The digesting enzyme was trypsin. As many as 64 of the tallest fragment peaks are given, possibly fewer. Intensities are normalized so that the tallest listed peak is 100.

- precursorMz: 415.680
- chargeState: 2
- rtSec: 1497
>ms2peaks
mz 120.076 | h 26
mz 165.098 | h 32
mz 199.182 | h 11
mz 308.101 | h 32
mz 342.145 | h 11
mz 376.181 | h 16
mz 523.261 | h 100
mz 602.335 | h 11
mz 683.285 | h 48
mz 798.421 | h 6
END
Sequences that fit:
1) FC[Carbamidomethyl]TMSGK (good, 90%)
PTMs: carbamidomethylation on C2
Formula: C34H55N9O11S2
Monoisotopic mass: 829.3462 Da
Cleavages seen: 2 of 6
Fragment assignments:
523.261: y5
683.285: y6
308.101: b2
342.145: y6++